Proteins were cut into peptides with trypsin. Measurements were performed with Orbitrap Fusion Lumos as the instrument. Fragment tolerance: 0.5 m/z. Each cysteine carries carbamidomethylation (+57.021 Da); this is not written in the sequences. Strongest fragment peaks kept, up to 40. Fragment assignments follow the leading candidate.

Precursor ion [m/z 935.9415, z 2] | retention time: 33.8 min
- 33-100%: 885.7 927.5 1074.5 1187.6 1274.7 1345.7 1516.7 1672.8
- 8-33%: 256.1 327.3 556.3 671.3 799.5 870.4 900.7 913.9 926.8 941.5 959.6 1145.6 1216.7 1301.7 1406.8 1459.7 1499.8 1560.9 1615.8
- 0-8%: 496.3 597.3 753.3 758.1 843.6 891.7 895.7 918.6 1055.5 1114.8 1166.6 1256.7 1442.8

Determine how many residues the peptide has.
It has 18 residues.

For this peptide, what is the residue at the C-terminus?
It is arginine (R).

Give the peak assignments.
556.3,y4
671.3,y5
870.4,y7
1074.5,y9
1187.6,y10
1274.7,y11
1345.7,y12
1459.7,y13
1516.7,y14
1615.8,y15
1672.8,y16
885.7,y17++
256.1,b3
597.3,b7
1256.7,y11-H2O
1442.8,y13-NH3
1055.5,b12-NH3
327.3,a4
799.5,y6 or y15-H2O++
926.8,parent-H2O++

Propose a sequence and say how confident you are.
- TPGVGNASLFGAQDYSMR	99%

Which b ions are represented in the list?
b3 and b7.

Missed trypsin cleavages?
Count: 0.